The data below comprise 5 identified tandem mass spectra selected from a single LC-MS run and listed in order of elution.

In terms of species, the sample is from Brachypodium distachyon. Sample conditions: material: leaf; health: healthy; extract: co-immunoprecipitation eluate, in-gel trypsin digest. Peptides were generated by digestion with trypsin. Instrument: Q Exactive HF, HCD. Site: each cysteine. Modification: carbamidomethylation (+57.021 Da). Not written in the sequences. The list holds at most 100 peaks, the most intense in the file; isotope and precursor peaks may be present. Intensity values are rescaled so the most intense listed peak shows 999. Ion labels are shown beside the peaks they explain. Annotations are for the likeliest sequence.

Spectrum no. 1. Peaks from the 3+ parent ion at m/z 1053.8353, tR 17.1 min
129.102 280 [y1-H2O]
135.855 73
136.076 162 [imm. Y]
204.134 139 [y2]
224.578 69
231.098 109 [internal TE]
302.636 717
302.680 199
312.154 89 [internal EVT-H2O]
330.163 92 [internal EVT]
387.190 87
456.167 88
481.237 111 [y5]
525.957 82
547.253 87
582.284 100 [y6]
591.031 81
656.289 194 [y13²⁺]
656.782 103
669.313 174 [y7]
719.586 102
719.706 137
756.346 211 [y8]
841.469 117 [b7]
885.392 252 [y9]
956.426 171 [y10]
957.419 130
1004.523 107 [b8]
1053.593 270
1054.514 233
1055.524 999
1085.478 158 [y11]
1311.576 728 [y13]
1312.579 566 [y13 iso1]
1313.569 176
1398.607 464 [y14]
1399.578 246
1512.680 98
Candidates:
* IKENKEVYEGEVTELSPEEAESSTGGYGK: highly likely, 90%

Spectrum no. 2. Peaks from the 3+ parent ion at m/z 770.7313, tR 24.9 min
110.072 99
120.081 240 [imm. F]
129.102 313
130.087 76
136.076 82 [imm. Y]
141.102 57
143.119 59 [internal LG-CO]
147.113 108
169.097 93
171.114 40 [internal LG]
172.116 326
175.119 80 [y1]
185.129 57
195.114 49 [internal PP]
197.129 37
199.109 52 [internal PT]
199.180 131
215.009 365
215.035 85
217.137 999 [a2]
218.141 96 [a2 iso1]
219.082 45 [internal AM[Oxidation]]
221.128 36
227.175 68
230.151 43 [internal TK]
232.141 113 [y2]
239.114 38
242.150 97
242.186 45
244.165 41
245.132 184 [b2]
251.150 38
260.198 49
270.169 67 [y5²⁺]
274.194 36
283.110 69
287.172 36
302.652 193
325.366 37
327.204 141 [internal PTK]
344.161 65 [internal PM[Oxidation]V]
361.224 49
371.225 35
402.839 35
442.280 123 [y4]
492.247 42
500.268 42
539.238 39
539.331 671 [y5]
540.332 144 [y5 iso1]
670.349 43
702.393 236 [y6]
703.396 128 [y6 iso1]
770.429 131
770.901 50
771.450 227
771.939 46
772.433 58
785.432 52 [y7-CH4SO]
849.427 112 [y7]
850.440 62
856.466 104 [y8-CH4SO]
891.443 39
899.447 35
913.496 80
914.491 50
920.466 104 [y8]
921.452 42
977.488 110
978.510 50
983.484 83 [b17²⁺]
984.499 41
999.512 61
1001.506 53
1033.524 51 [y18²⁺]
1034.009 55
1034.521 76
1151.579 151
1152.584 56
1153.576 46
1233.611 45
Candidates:
* MIPTKPM[Oxidation]VVETFAM[Oxidation]YPPLGR: highly likely, 90%

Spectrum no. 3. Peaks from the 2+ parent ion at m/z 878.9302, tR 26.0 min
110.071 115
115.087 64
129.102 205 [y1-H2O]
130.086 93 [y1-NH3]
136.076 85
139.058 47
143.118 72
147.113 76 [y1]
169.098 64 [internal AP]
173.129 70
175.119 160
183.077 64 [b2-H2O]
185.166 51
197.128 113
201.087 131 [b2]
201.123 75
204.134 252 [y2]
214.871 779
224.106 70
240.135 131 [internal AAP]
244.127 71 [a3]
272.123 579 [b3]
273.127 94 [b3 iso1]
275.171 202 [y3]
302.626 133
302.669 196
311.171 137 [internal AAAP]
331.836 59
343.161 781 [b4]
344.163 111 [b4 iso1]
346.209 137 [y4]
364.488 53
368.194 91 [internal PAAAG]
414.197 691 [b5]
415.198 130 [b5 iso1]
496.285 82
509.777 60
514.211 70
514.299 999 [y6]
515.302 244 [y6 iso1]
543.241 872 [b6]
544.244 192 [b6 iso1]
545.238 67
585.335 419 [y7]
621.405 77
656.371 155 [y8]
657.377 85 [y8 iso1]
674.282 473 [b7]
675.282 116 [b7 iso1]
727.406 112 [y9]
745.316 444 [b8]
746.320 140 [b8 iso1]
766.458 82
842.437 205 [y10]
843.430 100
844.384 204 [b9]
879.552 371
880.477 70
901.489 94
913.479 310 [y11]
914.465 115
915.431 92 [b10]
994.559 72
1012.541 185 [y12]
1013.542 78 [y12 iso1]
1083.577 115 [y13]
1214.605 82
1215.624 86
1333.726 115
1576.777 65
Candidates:
* [Acetyl]-SAAAAEMAVADAAAPAAAGK: almost certain, 99%

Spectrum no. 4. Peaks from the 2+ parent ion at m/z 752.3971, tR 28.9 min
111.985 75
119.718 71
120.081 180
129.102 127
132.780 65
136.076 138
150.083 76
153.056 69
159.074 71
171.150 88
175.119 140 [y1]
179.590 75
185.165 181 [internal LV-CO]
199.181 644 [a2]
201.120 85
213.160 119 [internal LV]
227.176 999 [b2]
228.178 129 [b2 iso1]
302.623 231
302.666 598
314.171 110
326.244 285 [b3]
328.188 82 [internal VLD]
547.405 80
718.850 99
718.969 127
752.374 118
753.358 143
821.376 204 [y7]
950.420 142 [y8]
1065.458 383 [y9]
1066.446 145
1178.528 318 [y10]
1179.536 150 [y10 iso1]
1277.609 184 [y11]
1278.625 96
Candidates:
* LLVLDEADEMLSR: highly likely, 95%

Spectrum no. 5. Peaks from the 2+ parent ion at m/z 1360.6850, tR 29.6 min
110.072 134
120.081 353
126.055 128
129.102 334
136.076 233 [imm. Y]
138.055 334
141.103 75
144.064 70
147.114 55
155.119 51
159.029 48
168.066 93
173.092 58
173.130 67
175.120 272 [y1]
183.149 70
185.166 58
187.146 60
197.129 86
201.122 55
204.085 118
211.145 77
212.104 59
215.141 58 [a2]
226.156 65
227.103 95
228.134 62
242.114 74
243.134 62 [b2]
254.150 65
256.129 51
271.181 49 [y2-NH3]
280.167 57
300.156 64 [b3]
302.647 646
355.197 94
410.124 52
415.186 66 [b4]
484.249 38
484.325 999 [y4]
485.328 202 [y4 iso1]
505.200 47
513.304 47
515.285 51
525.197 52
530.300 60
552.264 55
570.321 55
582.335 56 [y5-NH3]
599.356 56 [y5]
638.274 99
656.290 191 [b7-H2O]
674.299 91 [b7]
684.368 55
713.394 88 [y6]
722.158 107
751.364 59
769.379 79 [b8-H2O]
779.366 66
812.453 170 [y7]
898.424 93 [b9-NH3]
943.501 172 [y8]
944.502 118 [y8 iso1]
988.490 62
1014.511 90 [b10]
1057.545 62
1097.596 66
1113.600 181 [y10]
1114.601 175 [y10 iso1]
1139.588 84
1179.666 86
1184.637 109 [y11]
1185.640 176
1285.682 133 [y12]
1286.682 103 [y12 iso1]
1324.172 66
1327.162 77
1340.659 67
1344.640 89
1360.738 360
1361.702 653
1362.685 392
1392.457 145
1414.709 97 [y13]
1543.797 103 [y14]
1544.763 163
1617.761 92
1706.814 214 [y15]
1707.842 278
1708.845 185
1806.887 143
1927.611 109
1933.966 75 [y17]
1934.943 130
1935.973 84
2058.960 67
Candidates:
* LEGDSATIQVYEETAGLMVNDPVLR: almost certain, 99%